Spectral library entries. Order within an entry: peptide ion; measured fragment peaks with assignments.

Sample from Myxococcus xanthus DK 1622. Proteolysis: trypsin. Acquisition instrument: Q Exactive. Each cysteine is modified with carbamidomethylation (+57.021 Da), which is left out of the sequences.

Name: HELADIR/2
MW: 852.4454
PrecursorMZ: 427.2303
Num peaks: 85
60.045 2
60.057 1
66.757 9
70.066 26
72.082 33
74.061 3
84.045 5 Imm-E-H2O
84.081 16
84.086 1
86.097 40 Imm-L/I
87.056 3
88.040 6 Imm-D
101.071 2
102.055 3 Imm-E
104.053 3
110.072 100 Imm-H
112.087 3 Imm-R-NH3
115.087 4
116.071 1
120.081 6
129.103 17
129.112 1 Imm-R
130.087 6
136.076 21
138.067 6
141.102 3
143.082 1
147.113 9
155.118 1
156.113 2
158.092 5 y1-NH3
159.077 1
166.061 1
169.098 3
175.090 1
175.119 26 y1
175.134 1
183.113 3
183.149 1
185.055 3
185.129 1 LA internal
185.165 7
193.097 2
194.093 3
197.129 1
199.107 1
201.124 3
203.128 4
204.136 1
207.113 3
215.139 1
221.103 3
222.087 1
225.098 1
230.078 2
235.107 1
239.114 15 a2
244.164 1
244.653 1
246.156 1
249.098 12 b2-H2O
258.144 2
258.650 1
267.109 30 b2
271.177 4 y2-NH3
282.182 2
288.203 84 y2
300.154 3 LAD internal
362.182 6 b3-H2O
369.176 4
380.192 3 b3
392.216 1
451.270 3
474.269 1 y4
538.301 5
566.257 11 b5
587.351 14 y5
621.305 3
625.329 5
639.296 3
640.291 5
692.337 1
698.376 2 y6-H2O
716.394 15 y6
740.360 2
Confidence: 99%

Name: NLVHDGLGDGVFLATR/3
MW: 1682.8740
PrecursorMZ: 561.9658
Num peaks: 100
116.071 2
120.072 3
120.081 83 Imm-F
129.102 16
130.065 6
132.081 2
136.076 8
147.113 3
158.092 7 y1-NH3
159.079 2
159.092 17
159.113 2
169.097 2
173.056 6 DG internal
173.128 2
175.119 25 y1
183.113 6
183.150 6
185.128 3 LA internal
189.124 12
199.181 6
200.139 22 a2
201.124 3
202.083 2
216.098 2
226.118 3
227.175 2
227.266 3
228.135 11 b2
230.077 2 GDG internal
233.165 24 FL-CO internal
237.134 3 VH internal
242.139 3
244.167 3
253.094 3 HD internal
258.162 2
259.141 6 y2-NH3
261.160 12 FL internal
267.151 2
274.188 3
276.166 8 y2
283.141 5
284.185 3
292.138 3
304.184 5 y5²⁺
310.150 6
327.201 2 b3
330.177 6 y3-NH3
347.204 53 y3
354.195 6
354.697 8
355.157 2
395.200 2 b8-NH3²⁺
429.222 2
457.219 8
460.288 44 y4
464.264 3 b4
467.778 2
516.766 2
522.269 2
526.743 2
570.255 7
579.290 3 b5
590.340 2
595.246 3
607.356 100 y5
610.330 3
611.331 6
619.791 8
636.310 5 b6
652.267 6
669.829 2
670.328 2
694.315 3
706.430 2 y6
721.406 2
727.320 3
732.379 2
743.438 2
749.393 9 b7
751.340 8
762.368 3
763.441 7 y7
784.384 2
806.406 2
820.469 7
821.470 26
823.420 2
840.402 3
905.558 2
906.558 9
921.441 6 b9
933.558 3
934.555 29
950.462 2 a10
961.439 2 b10-NH3
978.464 32 b10
1049.535 6 a11
1077.533 12 b11
1139.514 2
Confidence: 99%

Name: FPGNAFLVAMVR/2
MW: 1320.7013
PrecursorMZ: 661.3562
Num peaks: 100
98.061 3
101.071 2
102.055 6
103.055 2
104.053 3 Imm-M
110.072 6
115.087 2
120.081 100 Imm-F
127.087 3 PG-CO internal
129.066 3
129.102 15
136.076 16
147.112 3
155.081 13 PG internal
157.133 2
158.093 3 y1-NH3
159.092 5
163.112 4
172.072 2 GN internal
172.108 4
175.119 19 y1
183.149 5
187.071 2
187.144 2
201.124 4
203.139 19
211.144 3
213.087 2
215.139 2
217.134 23 a2
227.176 2
229.118 3
233.165 13 FL-CO internal
240.134 5
241.131 3
243.109 3 GNA internal
245.129 11 b2
249.160 13
257.161 3 y2-NH3
258.145 2
261.159 9 FL internal
269.124 21 PGN internal
274.187 3 y2
277.154 6
302.150 8 b3
312.166 6
323.136 3
326.171 7
340.161 18 PGNA internal
371.167 4
388.196 3 a4
399.167 4 b4-NH3
405.226 7 y3
406.199 2
411.262 2
416.190 5 b4
439.254 5
442.209 10
459.236 11 y4-NH3
470.202 9 b5-NH3
472.775 2
476.265 18 y4
487.230 8 b5
513.316 2
558.325 2
567.353 3
575.333 24 y5
579.312 7 y11-NH3²⁺
583.289 5
586.321 4
587.824 18 y11²⁺
589.278 2
600.311 3 PGNAFL internal
602.324 3
617.280 2
652.844 3 parent-NH3²⁺
670.326 3
678.383 2
688.417 32 y6
696.394 3
698.419 3
699.401 2
714.419 4
720.316 2
835.486 38 y7
843.458 2
845.464 2
849.354 2
859.453 10
880.456 4
906.522 18 y8
972.536 17
1006.517 2
1007.540 2
1020.564 13 y9
1060.562 3 y10-NH3
1077.586 38 y10
1088.556 2
1119.607 9
1174.638 6 y11
Confidence: 99%